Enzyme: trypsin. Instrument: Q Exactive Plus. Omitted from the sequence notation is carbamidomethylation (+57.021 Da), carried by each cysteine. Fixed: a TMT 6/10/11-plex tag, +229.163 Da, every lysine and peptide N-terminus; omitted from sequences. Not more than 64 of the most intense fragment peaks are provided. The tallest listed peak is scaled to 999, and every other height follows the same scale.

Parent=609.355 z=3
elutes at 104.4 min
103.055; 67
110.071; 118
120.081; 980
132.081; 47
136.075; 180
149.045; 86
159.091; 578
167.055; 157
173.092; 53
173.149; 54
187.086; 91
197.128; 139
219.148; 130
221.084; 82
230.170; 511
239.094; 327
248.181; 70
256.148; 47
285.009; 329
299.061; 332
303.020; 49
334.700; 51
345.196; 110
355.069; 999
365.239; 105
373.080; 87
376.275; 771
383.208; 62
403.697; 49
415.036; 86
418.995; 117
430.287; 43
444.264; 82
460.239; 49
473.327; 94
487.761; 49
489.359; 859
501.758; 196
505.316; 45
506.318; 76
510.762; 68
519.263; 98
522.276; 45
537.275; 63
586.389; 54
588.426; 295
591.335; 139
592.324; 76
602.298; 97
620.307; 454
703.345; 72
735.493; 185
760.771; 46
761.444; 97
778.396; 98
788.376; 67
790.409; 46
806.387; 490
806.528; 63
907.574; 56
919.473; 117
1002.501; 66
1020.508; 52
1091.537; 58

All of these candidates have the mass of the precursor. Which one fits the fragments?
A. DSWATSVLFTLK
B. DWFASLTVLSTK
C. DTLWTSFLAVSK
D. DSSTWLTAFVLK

D - DSSTWLTAFVLK. How many b and y ions match? 3 for A, 2 for B, 2 for C and 12 for D.

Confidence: almost certain
Ions assigned: imm. F 120.08, imm. W 159.09, TA internal 173.09, intact tag 230.17, b1 345.20, y1 376.28, y2 489.36, b3 519.26, y3 588.43, b4-H2O 602.30, b4 620.31, y4 735.49, a5 778.40, b5-H2O 788.38, b5 806.39, y5 806.53, y6 907.57, b6 919.47, b7-H2O 1002.50, b7 1020.51